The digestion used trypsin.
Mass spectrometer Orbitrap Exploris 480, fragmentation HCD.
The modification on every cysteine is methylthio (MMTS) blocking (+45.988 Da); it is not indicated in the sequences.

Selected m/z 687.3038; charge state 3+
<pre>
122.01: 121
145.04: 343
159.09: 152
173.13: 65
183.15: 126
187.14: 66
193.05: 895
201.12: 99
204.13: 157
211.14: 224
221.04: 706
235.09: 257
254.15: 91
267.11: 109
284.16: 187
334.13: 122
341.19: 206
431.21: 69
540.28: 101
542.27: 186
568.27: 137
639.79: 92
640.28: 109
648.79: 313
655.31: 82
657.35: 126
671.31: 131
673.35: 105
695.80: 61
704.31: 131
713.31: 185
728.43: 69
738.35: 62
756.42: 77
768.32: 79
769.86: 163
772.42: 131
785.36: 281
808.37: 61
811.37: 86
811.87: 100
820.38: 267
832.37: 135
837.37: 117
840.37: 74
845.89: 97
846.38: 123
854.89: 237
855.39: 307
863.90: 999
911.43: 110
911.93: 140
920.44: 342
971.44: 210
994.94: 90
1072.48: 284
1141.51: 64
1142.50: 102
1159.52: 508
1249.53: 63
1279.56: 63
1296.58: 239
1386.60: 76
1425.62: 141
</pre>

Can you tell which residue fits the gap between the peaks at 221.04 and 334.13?
Gap 113.09: leucine or isoleucine (L/I), residue mass 113.08.

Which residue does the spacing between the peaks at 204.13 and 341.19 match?
Difference 137.06, in line with histidine (H) (residue mass 137.06).

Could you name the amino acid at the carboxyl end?
K (lysine).

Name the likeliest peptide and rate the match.
ACISTIEHSTWNESNHGK
Certainty: very high

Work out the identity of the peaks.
{"159.09": "W immonium", "173.13": "int. IS-CO", "193.05": "a2", "201.12": "int. IS", "204.13": "y2", "221.04": "b2", "267.11": "int. EH", "334.13": "b3", "341.19": "y3", "431.21": "int. STIE", "542.27": "y5", "639.79": "y11-H2O++", "640.28": "y11-NH3++", "648.79": "y11++", "671.31": "y6", "704.31": "y12-H2O++", "713.31": "y12++", "769.86": "y13++", "785.36": "y7", "811.37": "y14-H2O++", "811.87": "y14-NH3++", "820.38": "y14++", "854.89": "y15-H2O++", "855.39": "y15-NH3++", "863.90": "y15++", "911.43": "y16-H2O++", "911.93": "y16-NH3++", "920.44": "y16++", "971.44": "y8", "994.94": "y17++", "1072.48": "y9", "1141.51": "y10-H2O", "1142.50": "y10-NH3", "1159.52": "y10", "1279.56": "y11-NH3", "1296.58": "y11", "1425.62": "y12"}

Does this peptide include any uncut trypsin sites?
The peptide contains none.

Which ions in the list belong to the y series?
y2, y3, y5, y6, y7, y8, y9, y10, y11, y12, y13, y14, y15, y16 and y17.

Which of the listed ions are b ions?
b2 and b3.

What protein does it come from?
Methylcrotonoyl-CoA carboxylase subunit alpha, mitochondrial (MCCA, Q42523), residues 512 to 529 (shared; other genes: 2).